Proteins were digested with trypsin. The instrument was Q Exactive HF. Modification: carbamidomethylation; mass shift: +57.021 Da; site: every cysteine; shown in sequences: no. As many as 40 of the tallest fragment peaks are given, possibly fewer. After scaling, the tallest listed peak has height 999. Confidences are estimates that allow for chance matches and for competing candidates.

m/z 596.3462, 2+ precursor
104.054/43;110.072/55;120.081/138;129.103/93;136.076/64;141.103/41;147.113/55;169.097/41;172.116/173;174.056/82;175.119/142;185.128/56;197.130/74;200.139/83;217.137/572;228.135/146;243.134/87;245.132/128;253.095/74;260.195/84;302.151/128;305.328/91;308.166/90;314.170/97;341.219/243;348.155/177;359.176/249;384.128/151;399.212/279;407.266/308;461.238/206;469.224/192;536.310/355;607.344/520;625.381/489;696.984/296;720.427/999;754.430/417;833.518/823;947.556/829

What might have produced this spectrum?
  MLNLLAEFLK (confidence 0.99)

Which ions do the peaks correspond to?
720.427: y6+, 947.556: y8+, 833.518: y7+, 217.137: a2+, 607.344: y5+, 536.310: y4+, 407.266: y3+, 359.176: b3+, 341.219: internal-LNL, 461.238: internal-LAEF, 348.155: internal-AEF, 228.135: internal-LN, 120.081: imm. F, 245.132: b2+, 314.170: internal-LAE, 129.103: y1-H2O+, 260.195: y2+, 200.139: internal-LN-CO, 185.128: internal-LA, 147.113: y1+, 104.054: imm. M

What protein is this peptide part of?
Chromodomain helicase DNA binding protein,putative (BN1205_076130, A0A0F7V351, Toxoplasma gondii), residues 1309 to 1318; the same sequence is also encoded elsewhere (other genes: 1).